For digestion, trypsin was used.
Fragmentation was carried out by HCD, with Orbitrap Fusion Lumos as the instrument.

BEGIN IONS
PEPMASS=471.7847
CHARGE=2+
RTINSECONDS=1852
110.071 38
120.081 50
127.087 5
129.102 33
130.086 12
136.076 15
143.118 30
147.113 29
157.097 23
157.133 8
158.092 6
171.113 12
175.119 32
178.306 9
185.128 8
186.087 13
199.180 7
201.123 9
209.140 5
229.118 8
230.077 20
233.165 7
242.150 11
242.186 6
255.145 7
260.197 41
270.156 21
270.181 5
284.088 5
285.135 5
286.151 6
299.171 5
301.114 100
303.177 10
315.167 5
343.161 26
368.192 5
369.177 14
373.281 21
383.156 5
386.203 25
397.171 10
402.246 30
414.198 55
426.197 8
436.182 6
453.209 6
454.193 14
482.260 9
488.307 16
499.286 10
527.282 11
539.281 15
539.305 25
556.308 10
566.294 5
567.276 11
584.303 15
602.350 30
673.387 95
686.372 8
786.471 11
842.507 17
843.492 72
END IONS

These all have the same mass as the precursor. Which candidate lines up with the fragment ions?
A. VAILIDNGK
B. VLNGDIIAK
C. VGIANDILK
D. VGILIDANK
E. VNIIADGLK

C, peptide VGIANDILK.

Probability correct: 0.99
Peak labels: 301.114 [internal-AND]; 673.387 [y6]; 843.492 [y8]; 414.198 [internal-IAND]; 260.197 [y2]; 129.102 [a2]; 602.350 [y5]; 147.113 [y1]; 343.161 [internal-NDI]; 157.097 [b2]; 373.281 [y3]; 488.307 [y4]; 130.086 [y1-NH3]; 786.471 [y7]; 242.150 [internal-GIA]; 242.186 [a3]; 270.181 [b3]; 299.171 [internal-IAN]